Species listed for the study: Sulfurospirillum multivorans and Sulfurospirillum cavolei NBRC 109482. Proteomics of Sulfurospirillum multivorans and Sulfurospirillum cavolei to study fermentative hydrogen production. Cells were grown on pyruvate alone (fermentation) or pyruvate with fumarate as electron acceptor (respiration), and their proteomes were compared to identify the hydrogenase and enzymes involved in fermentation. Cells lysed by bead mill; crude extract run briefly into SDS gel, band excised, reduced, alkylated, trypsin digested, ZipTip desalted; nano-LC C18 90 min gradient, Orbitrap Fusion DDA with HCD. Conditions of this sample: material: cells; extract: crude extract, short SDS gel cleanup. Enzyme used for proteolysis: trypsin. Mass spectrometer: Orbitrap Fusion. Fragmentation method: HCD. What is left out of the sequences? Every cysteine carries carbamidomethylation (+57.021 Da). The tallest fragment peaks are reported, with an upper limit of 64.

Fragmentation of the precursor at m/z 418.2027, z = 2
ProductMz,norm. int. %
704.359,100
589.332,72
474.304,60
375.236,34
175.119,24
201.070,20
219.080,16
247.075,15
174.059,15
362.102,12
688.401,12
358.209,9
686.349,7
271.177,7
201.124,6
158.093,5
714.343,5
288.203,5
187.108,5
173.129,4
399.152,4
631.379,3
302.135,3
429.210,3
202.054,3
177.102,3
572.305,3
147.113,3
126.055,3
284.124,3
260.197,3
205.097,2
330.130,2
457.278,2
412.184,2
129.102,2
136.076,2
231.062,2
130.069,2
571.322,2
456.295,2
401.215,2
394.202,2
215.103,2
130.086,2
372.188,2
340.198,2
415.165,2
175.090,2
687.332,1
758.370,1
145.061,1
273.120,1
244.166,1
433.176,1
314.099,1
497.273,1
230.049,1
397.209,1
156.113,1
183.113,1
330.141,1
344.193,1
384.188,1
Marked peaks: [(175.119, "y1"), (288.203, "y2"), (375.236, "y3"), (474.304, "y4"), (589.332, "y5"), (704.359, "y6"), (247.075, "b2"), (362.102, "b3"), (158.093, "y1-NH3"), (271.177, "y2-NH3"), (358.209, "y3-NH3"), (456.295, "y4-H2O"), (457.278, "y4-NH3"), (571.322, "y5-H2O"), (572.305, "y5-NH3"), (686.349, "y6-H2O"), (687.332, "y6-NH3"), (219.080, "a2"), (173.129, "int SL-CO"), (183.113, "int SL-H2O"), (187.108, "int VS"), (201.124, "int SL"), (215.103, "int DV"), (231.062, "int DD"), (284.124, "int DVS-H2O"), (302.135, "int DVS"), (330.130, "int DDV")]
Putative peptide: MDDVSLR
Certainty: 99%
PTMs: none
Chemical formula: C33H58N10O13S
Theoretical neutral mass: 834.3906 Da
Explained intensity: 78%
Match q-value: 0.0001
Source protein: Redox-active protein (SMUL_2097, A0AA86AP79)
Organism: Sulfurospirillum multivorans
Observed mass: 834.391 Da
Order not shown by the fragments: none